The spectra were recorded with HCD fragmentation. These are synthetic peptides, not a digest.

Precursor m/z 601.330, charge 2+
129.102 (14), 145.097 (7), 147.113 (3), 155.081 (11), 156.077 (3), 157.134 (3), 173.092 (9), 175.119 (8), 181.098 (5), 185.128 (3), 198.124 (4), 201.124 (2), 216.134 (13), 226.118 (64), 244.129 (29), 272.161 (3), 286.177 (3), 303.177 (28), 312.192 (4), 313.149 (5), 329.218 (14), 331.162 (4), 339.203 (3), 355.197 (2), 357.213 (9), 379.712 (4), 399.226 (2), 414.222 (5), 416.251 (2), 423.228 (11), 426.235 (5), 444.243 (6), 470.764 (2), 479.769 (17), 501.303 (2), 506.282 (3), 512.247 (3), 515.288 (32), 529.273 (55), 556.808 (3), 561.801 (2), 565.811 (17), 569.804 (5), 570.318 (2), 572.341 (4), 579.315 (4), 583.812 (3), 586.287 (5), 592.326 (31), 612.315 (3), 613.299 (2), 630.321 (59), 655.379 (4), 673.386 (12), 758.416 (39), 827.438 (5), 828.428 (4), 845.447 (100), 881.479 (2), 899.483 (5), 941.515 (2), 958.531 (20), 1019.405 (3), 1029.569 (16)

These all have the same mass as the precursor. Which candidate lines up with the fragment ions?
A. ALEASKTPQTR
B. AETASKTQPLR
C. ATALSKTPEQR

ATALSKTPEQR, listed as C. Counting the matched b and y ions gives 3 for A, 2 for B and 20 for C.

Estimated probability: 0.99
Peaks accounted for: 145.097 [a2], 155.081 [b2-H2O], 157.134 [int(AL-CO)], 173.092 [b2], 175.119 [y1], 185.128 [int(AL)], 201.124 [int(LS)], 216.134 [a3], 226.118 [b3-H2O], 244.129 [b3], 272.161 [int(ALS)], 286.177 [int(TAL)], 303.177 [y2], 329.218 [a4], 339.203 [b4-H2O], 357.213 [b4], 379.712 [y6^2], 414.222 [y7-H2O^2], 416.251 [a5], 423.228 [y7^2], 426.235 [b5-H2O], 444.243 [b5], 470.764 [y8-H2O^2], 479.769 [y8^2], 506.282 [y9-H2O^2], 512.247 [y4-NH3], 515.288 [y9^2], 529.273 [y4], 556.808 [y10-H2O^2], 565.811 [y10^2], 572.341 [b6], 592.326 [prec-H2O^2], 612.315 [y5-H2O], 613.299 [y5-NH3], 630.321 [y5], 655.379 [b7-H2O], 673.386 [b7], 758.416 [y6], 827.438 [y7-H2O], 828.428 [y7-NH3], 845.447 [y7], 881.479 [b9-H2O], 899.483 [b9], 958.531 [y8], 1029.569 [y9]